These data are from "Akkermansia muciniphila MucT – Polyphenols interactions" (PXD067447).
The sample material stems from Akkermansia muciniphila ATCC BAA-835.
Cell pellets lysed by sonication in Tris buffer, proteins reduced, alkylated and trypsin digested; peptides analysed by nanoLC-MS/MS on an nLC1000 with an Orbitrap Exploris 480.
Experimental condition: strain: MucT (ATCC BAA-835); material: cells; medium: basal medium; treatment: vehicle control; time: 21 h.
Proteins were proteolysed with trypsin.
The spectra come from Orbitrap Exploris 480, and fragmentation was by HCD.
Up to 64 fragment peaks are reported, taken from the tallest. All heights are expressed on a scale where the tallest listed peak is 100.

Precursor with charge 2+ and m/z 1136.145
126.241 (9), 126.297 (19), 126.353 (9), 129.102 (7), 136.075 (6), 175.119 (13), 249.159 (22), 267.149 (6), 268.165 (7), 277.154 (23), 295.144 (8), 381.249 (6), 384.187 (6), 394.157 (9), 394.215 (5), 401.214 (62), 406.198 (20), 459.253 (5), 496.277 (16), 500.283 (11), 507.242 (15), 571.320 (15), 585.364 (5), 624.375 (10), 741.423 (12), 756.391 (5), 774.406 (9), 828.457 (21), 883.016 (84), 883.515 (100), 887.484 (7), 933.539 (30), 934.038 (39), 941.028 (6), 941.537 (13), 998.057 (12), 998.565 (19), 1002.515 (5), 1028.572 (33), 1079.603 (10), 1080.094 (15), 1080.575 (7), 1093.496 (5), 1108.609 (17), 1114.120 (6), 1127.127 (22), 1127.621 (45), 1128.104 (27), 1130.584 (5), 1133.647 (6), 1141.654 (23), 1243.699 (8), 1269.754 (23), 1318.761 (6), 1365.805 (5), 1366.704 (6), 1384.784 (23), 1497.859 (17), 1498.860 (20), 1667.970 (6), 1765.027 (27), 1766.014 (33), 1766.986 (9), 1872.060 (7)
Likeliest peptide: IYETPGLLDKLSLSGIAVPER (90%)
Theoretical neutral mass: 2270.2522 Da | Backbone bonds with an ion: 17 of 20 | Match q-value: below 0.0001 | Species: Akkermansia muciniphila | Measured neutral mass: 2270.275 Da | Residues the ladder does not order: G6-L7, G15-I16, P19-E20
Ions assigned:
* 136.075 = imm(Y)
* 175.119 = y1+
* 249.159 = a2+
* 268.165 = internal-PGL
* 277.154 = b2+
* 381.249 = internal-PGLL
* 384.187 = y3-NH3+
* 401.214 = y3+
* 406.198 = b3+
* 496.277 = internal-PGLLD
* 500.283 = y4+
* 507.242 = b4+
* 571.320 = y5+
* 624.375 = internal-PGLLDK
* 741.423 = y7+
* 756.391 = b7-H2O+
* 774.406 = b7+
* 828.457 = y8+
* 883.016 = y17++
* 883.515 = y17++ isotope
* 887.484 = b8+
* 933.539 = y18++
* 934.038 = y18++ isotope
* 941.537 = y9+
* 998.057 = y19++
* 998.565 = y19++ isotope
* 1002.515 = b9+
* 1028.572 = y10+
* 1079.603 = y20++
* 1127.127 = precursor-H2O++
* 1127.621 = precursor-NH3++
* 1141.654 = y11+
* 1243.699 = b11+
* 1269.754 = y12+
* 1384.784 = y13+
* 1497.859 = y14+
* 1498.860 = y14+ isotope
* 1667.970 = y16+
* 1765.027 = y17+